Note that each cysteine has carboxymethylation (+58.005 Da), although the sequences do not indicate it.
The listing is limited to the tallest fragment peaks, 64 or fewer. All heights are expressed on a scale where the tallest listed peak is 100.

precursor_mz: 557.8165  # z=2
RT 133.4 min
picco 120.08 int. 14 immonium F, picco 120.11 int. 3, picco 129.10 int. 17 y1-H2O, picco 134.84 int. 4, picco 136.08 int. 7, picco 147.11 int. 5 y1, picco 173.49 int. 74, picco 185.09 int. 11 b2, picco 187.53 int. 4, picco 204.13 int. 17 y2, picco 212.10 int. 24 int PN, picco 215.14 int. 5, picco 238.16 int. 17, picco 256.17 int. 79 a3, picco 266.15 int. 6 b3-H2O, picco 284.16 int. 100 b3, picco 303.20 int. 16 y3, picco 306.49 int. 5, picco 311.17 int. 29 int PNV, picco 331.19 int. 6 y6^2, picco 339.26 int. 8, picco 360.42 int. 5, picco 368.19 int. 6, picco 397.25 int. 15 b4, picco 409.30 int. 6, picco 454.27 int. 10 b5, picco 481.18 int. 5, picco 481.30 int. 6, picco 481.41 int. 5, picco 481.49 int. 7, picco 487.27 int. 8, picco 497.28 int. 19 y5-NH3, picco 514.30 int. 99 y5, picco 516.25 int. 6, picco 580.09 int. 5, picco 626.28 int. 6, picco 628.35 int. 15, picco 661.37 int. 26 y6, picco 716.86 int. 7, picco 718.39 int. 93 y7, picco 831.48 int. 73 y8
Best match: [Formyl]-VGVIGFPNVGK 90%
Mods: formylation on the N-terminus
Calculated monoisotopic mass: 1113.6182 Da
Error: +0.2 ppm
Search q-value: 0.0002
Protein match: Guanine nucleotide-binding protein-like 3 (GNL3, Q9BVP2)
Position in protein: 257-267
Precursor neutral mass: 1113.618 Da
Residues whose order the peaks leave open: V1-G2, P7-N8

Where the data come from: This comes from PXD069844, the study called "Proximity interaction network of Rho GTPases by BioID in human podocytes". The biological material was derived from Homo sapiens. Conditions of this sample: material: immortalized podocytes, streptavidin pulldown; treatment: BioID bait Cdc42; genotype: wild type. Digestion: trypsin. Acquisition instrument: Orbitrap Fusion.